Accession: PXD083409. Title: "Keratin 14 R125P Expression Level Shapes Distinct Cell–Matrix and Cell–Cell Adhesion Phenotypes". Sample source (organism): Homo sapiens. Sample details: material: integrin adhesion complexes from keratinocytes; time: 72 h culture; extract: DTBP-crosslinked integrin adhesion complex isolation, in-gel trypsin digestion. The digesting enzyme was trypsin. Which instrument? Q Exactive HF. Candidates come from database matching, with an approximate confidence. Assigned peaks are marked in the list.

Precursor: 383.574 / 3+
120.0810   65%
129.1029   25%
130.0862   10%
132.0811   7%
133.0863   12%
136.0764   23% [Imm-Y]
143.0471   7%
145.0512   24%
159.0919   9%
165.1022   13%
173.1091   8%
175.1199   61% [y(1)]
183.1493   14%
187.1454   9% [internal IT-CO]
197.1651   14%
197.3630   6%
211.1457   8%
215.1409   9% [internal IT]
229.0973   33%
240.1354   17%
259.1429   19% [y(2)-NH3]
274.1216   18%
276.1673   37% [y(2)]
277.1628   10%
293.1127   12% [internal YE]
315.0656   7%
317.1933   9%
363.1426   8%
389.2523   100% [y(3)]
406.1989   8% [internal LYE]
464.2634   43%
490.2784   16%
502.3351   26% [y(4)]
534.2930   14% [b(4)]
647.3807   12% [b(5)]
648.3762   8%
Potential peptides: {"KLYELIITR": "99%"}
Modifications: none; Elemental formula: C54H93N13O14; Matched intensity: 46%; From protein: Calpain-1 catalytic subunit (CAPN1, P07384); Residues: 654-662; Observed mass: 1147.700 Da